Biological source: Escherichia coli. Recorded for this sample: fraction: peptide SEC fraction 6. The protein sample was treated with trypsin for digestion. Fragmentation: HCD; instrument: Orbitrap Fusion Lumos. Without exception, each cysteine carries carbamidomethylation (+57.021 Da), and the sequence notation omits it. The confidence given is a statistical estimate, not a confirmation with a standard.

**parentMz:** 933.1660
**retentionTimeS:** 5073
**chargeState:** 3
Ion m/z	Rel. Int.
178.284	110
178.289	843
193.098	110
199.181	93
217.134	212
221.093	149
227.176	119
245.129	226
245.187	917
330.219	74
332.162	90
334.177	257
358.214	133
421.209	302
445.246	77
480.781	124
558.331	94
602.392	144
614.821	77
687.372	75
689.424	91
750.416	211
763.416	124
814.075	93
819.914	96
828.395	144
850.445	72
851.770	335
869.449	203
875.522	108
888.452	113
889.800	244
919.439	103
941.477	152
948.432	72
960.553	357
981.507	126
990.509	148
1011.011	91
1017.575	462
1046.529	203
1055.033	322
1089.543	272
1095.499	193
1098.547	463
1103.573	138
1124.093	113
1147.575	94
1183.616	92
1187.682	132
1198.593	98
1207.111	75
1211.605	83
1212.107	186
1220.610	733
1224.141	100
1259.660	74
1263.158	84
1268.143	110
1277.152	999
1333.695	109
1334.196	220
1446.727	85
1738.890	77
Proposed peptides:
1) GYLSPYFINKPETGAVELESPFILL - confident, 99%
Calculated monoisotopic mass: 2796.4626 Da
Precursor mass error: +4.9 ppm
Explained intensity: 61%
Bonds covered: 14 of 24
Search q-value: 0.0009
Source protein: Chaperonin GroEL (groEL, P0A6F7)
Measured neutral mass: 2796.476 Da
Stretches of unproven order: G1-Y2, P5-F7, N9-K10, P11-A15, E17-L18, P21-F22
Ions assigned: 193.10 a2; 217.13 int(PF-CO); 221.09 b2; 227.18 y2-H2O; 245.13 int(PF); 245.19 y2; 332.16 int(SPF); 334.18 b3; 358.21 int(PFI); 421.21 b4; 445.25 int(SPFI); 602.39 y5; 689.42 y6; 763.42 int(PYFINK); 819.91 b15++; 828.40 b7; 869.45 b16++; 941.48 b8; 981.51 b18-H2O++; 990.51 b18++; 1046.53 b19-NH3++; 1055.03 b19++; 1089.54 b20-H2O++; 1098.55 b20++; 1183.62 b10; 1211.61 b22-H2O++; 1212.11 b22-NH3++; 1220.61 b22++; 1224.14 y22-NH3++; 1268.14 b23-H2O++; 1277.15 b23++; 1333.70 b24++; 1334.20 b24++ M+1